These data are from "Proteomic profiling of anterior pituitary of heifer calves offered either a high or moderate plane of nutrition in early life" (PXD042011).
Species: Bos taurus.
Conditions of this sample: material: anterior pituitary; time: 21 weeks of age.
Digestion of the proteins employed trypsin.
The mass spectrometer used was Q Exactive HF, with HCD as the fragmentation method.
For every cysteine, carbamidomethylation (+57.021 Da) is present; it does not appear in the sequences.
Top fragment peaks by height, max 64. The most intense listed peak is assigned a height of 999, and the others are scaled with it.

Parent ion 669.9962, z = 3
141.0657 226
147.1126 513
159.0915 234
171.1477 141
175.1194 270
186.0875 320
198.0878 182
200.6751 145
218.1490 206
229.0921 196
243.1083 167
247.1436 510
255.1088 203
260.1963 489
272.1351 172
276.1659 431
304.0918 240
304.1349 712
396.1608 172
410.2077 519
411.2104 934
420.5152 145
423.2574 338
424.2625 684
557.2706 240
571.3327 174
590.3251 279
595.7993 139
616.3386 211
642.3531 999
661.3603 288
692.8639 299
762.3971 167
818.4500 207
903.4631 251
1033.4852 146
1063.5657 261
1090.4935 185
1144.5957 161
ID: AGGGGGGAGAGGHGALTWVNNAAK
Probability: 0.90
Modified residues: none | Backbone bonds with an ion: 8 of 23 | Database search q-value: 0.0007 | Residues whose order the peaks leave open: A1-G3, G5-A8, G9-H13, G14-L16, T17-W18, V19-A22
Assignments:
141.0657 226 ?
147.1126 513 y1
159.0915 234 immonium W
171.1477 141 ?
175.1194 270 ?
186.0875 320 b3
198.0878 182 ?
200.6751 145 ?
218.1490 206 y2
229.0921 196 ?
243.1083 167 b4
247.1436 510 ?
255.1088 203 ?
260.1963 489 ?
272.1351 172 ?
276.1659 431 ?
304.0918 240 ?
304.1349 712 ?
396.1608 172 b7-18
410.2077 519 ?
411.2104 934 ?
420.5152 145 ?
423.2574 338 ?
424.2625 684 ?
557.2706 240 ?
571.3327 174 ?
590.3251 279 ?
595.7993 139 ?
616.3386 211 y6
642.3531 999 ?
661.3603 288 ?
692.8639 299 ?
762.3971 167 y16^2
818.4500 207 ?
903.4631 251 y8
1033.4852 146 ?
1063.5657 261 ?
1090.4935 185 ?
1144.5957 161 y11